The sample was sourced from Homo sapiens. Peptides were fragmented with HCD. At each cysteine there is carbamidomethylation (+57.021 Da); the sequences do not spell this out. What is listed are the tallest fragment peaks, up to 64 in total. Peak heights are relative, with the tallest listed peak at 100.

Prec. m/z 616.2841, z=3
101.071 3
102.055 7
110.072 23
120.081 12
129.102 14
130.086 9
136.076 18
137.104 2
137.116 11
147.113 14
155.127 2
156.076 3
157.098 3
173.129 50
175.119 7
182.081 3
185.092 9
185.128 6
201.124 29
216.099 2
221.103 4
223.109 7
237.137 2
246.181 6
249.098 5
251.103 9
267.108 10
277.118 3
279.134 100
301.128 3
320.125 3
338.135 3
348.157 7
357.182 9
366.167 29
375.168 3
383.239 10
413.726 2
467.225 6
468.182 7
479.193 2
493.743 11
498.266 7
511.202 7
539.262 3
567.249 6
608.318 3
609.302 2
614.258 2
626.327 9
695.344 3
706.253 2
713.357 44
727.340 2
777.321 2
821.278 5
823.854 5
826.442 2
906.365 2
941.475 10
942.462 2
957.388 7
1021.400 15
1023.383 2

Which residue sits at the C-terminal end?
Lysine, K.

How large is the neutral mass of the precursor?
1845.830 Da, which is the difference m/z − 1.00728 multiplied by 3.

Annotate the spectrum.
147.113 y(1)
246.181 y(2)
383.239 y(3)
498.266 y(4)
626.327 y(5)
713.357 y(6)
357.182 y(6)^2
826.442 y(7)
413.726 y(7)^2
941.475 y(8)
823.854 y(13)^2
201.124 b(2)
467.225 b(4)
614.258 b(5)
777.321 b(6)
906.365 b(7)
1021.400 b(8)
511.202 b(8)^2
129.102 y(1)-18
130.086 y(1)-17
608.318 y(5)-18
609.302 y(5)-17
695.344 y(6)-18
957.388 b(8)-64
173.129 a(2)
216.099 int SQ
237.137 int HV
249.098 int EH-18
267.108 int EH
468.182 int SQDH
101.071 immonium Q
102.055 immonium E
110.072 immonium H
136.076 immonium Y

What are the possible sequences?
- TVEHM(+15.99)YEDISQDHVK 0.99

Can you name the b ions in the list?
b2, b4, b5, b6, b7 and b8.

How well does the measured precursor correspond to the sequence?
Taking 616.2807 as the calculated m/z, the error equals +5.5 ppm.